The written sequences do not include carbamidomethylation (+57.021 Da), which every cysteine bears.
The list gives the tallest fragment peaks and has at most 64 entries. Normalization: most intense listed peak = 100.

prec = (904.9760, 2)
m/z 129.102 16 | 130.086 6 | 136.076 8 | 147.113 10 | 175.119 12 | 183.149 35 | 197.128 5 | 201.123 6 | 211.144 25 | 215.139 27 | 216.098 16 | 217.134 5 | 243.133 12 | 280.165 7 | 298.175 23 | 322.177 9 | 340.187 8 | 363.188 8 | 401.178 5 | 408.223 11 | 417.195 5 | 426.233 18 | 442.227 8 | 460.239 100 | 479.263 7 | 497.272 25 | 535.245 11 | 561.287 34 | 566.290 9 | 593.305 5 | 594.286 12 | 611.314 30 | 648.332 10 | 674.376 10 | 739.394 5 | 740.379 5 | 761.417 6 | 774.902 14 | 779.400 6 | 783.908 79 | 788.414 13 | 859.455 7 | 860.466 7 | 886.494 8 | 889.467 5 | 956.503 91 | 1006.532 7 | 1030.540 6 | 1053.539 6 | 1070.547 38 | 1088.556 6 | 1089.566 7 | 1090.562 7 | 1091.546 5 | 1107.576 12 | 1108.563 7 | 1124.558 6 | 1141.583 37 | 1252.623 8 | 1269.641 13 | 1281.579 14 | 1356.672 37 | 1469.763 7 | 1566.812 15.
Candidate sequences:
1) EIPLSQANPANLTPSEK (99%)
PTMs: none | Elemental formula: C78H129N21O28 | Precursor error: +3.2 ppm | Neutral mass: 1807.937 Da
Fragment ions: 460.239 (y4), 956.503 (y9), 783.908 (y15²⁺), 1070.547 (y10), 1356.672 (y13), 1141.583 (y11), 183.149 (internal IP-CO), 561.287 (y5), 611.314 (internal PLSQAN), 215.139 (a2), 497.272 (internal PLSQA), 211.144 (internal IP), 298.175 (internal PLS), 426.233 (internal PLSQ), 129.102 (y1-H2O), 216.098 (internal SQ), 1566.812 (y15), 774.902 (y15-H2O²⁺), 1269.641 (y12), 788.414 (y7), 243.133 (b2), 674.376 (y6), 147.113 (y1), 322.177 (b3-H2O), 363.188 (y3), 340.187 (b3), 1252.623 (y12-NH3), 442.227 (y4-H2O), 280.165 (internal PLS-H2O), 860.466 (y8 13C), 1469.763 (y14), 859.455 (y8), 1124.558 (y11-NH3), 201.123 (internal LS), 130.086 (y1-NH3), 401.178 (internal SQAN), 739.394 (b7)

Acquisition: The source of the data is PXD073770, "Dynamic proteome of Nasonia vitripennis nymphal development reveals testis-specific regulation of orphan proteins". Organism of origin: Nasonia vitripennis. The peptides result from digestion with trypsin. MS used: Q Exactive HF.